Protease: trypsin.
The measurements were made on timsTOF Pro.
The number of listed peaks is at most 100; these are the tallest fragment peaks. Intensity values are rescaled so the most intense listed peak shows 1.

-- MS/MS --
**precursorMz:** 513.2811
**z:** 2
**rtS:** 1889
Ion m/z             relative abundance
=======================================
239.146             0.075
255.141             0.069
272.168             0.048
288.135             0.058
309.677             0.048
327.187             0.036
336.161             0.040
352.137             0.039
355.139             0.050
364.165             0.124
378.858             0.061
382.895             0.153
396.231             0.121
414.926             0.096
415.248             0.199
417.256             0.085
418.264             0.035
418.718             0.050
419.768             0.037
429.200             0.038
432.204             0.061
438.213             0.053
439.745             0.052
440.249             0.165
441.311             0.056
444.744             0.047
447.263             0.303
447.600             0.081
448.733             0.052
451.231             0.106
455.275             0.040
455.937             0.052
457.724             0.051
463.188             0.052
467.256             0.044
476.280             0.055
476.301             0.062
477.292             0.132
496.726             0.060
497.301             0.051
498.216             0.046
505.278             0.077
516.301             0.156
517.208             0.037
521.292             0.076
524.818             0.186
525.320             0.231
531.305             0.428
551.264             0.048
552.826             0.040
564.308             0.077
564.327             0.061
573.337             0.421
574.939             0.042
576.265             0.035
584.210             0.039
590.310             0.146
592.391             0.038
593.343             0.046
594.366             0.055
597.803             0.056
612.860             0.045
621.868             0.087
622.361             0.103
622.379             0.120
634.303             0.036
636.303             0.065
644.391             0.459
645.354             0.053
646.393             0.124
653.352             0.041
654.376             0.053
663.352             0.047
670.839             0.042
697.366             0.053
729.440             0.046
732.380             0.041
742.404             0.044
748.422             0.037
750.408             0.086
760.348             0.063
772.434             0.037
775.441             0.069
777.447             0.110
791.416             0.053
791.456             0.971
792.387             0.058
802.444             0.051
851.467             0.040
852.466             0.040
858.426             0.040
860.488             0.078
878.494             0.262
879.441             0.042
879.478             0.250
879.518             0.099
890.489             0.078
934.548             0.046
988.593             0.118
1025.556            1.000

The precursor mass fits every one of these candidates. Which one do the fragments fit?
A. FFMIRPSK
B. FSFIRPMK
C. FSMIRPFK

Option B. Count of matched b and y ions: 3 for A, 8 for B and 6 for C.

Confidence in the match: 0.95
Labelled peaks: 364.165 is b3-H2O+, 396.231 is y6++, 417.256 is internal FIR, 439.745 is y7++, 531.305 is y4+, 644.391 is y5+, 748.422 is b6+, 791.456 is y6+, 860.488 is y7-H2O+, 878.494 is y7+, 879.441 is b7+, 1025.556 is parent+